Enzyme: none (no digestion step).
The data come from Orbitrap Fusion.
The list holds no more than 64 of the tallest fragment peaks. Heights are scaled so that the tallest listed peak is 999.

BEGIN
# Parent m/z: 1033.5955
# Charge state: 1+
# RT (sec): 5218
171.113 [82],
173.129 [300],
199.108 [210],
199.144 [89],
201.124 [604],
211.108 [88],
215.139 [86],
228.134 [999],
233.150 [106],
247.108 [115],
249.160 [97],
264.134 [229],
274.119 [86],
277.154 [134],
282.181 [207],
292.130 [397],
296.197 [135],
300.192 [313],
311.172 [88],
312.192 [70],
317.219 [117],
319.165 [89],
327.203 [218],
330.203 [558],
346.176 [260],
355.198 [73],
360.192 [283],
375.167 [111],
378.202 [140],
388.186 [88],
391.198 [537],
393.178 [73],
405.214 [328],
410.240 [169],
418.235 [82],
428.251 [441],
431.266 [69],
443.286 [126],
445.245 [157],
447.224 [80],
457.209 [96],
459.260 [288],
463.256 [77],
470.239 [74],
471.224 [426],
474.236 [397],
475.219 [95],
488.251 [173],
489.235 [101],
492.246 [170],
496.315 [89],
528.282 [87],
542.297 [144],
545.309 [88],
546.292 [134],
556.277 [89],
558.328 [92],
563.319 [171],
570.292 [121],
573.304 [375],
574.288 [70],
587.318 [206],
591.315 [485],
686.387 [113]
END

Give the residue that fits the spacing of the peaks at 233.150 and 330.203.
Gap of 97.053 observed, consistent with residue mass 97.053 for proline (P).

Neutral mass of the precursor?
Using (m/z − 1.00728) × 1, the mass is 1032.588 Da.

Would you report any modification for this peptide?
No, none.

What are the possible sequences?
TVVQYLPTL
Confidence in the match: 0.99
Also possible: none found

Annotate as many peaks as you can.
233.150 [y_2] | 330.203 [y_3] | 443.286 [y_4] | 201.124 [b_2] | 300.192 [b_3] | 428.251 [b_4] | 591.315 [b_5] | 215.139 [y_2-H2O] | 312.192 [y_3-H2O] | 410.240 [b_4-H2O] | 573.304 [b_5-H2O] | 574.288 [b_5-NH3] | 686.387 [b_6-H2O] | 173.129 [a_2] | 563.319 [a_5] | 327.203 [internal VVQ] | 391.198 [internal VQY] | 405.214 [internal QYL]

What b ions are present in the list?
b2, b3, b4 and b5.

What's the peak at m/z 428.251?
m/z 428.251 is identified as b_4, representing the first 4 residues (TVVQ), charge 1+.